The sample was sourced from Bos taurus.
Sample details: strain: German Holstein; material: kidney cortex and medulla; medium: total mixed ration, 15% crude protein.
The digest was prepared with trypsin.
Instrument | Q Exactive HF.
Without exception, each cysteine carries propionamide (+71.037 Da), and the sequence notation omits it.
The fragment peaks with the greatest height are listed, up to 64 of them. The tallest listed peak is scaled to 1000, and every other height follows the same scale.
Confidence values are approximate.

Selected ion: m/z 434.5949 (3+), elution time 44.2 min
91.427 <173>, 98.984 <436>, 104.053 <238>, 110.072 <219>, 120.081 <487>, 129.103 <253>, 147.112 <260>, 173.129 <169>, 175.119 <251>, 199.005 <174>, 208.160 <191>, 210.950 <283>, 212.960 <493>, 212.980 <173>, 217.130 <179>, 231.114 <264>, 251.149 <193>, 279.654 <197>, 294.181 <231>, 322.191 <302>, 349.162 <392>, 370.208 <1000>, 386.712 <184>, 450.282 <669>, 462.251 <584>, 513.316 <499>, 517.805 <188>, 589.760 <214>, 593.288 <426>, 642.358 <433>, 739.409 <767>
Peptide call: KALHIPEQLPR (firm, 99%)
Cleavages seen: 5 of 10 | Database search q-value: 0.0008 | Neutral mass: 1300.763 Da
Ion assignments: H immonium (110.072); y(1) (175.119); b(4)-NH3 2+ (217.130); y(6) 2+ (370.208); b(4) (450.282); y(4) (513.316); y(5) (642.358); y(6) (739.409)